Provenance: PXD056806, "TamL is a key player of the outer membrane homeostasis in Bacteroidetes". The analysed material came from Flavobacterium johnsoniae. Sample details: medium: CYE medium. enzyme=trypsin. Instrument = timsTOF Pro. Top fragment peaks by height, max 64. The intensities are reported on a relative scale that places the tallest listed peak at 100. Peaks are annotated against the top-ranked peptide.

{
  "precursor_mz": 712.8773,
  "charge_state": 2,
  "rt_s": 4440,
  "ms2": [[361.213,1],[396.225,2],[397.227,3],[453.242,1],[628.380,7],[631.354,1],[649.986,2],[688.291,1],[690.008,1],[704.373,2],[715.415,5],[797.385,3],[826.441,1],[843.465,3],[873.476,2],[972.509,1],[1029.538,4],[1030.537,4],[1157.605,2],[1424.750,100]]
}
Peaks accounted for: {"361.21": "y3+ +SVR", "628.38": "y6+ +PGL", "715.42": "y7+ +S", "843.47": "y8+ +Q", "972.51": "y9+ +E", "1029.54": "y10+ +G", "1157.61": "y11+ +Q", "396.23": "b4+", "453.24": "b5+ +G", "797.39": "b8+ +EQS", "826.44": "y8-NH3+", "704.37": "prec-NH3++", "1424.75": "prec+", "1030.54": "y10+ M+1"}
Match: PGLQGEQSPGLSVR (prob. 99%)
Modifications: none
Elemental formula: C60H101N19O21
Explained intensity: 94%
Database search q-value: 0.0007
Neutral mass: 1423.740 Da
Termini: one end was not made by the enzyme